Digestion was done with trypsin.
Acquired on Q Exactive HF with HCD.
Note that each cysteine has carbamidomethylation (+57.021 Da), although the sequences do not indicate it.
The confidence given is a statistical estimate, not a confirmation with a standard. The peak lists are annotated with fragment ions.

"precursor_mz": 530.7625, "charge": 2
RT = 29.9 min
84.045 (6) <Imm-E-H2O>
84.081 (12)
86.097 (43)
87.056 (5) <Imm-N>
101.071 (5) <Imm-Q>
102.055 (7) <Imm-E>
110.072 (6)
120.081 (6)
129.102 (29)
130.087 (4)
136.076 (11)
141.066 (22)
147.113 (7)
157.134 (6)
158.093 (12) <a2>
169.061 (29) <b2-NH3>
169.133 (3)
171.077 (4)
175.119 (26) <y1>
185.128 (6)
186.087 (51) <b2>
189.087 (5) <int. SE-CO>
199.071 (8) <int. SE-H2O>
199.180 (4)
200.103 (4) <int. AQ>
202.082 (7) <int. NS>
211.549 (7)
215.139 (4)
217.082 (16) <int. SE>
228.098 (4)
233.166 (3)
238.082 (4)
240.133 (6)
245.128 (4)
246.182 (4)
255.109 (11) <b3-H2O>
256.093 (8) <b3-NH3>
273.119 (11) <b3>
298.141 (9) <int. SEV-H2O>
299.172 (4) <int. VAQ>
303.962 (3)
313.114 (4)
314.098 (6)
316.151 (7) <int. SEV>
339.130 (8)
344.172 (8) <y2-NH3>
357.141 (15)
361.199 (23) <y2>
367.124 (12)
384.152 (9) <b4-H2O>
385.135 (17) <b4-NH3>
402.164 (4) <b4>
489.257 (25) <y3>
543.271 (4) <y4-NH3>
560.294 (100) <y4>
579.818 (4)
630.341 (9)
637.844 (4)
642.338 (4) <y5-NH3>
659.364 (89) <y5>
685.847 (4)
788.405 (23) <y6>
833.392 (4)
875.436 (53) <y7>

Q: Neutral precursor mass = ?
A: 1059.510 Da [(m/z − 1.00728) × 2].

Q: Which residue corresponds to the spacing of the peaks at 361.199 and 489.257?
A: They sit 128.058 apart, and that matches glutamine (Q) (residue mass 128.059).

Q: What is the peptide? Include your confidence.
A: ANSEVAQWR
Probability: 0.99